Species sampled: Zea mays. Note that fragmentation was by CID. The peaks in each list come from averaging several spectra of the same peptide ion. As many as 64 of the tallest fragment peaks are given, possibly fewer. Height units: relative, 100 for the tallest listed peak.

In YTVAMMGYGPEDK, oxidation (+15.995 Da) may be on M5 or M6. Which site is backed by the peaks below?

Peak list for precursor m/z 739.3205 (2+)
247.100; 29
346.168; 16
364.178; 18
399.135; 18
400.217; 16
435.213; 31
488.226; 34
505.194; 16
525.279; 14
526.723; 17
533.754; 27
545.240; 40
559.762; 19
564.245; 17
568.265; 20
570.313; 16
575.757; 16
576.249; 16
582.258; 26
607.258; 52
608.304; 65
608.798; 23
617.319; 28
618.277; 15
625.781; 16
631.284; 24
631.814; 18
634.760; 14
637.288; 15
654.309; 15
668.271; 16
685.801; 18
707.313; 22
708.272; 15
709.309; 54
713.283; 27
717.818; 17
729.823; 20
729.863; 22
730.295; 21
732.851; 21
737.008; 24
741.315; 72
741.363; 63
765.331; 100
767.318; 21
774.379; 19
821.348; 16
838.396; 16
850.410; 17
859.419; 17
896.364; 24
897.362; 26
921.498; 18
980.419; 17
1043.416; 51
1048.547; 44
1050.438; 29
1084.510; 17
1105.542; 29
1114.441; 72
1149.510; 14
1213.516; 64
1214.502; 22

YTVAM[Oxidation]MGYGPEDK, modified at M5. Checked against b5 at 582.258 and y8 at 896.364: M5 fits, no fit for M6.

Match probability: 0.98
Annotation:
247.100 → b2-18
346.168 → b3-18
364.178 → b3
435.213 → b4
488.226 → y4
545.240 → y5
564.245 → b5-18
582.258 → b5
607.258 → y11^2+
707.313 → parent-64^2+
713.283 → b6
730.295 → parent-18^2+
765.331 → y7
896.364 → y8
897.362 → y8 M+1
1043.416 → y9
1050.438 → y10-64
1114.441 → y10
1149.510 → y11-64
1213.516 → y11
1214.502 → y11 M+1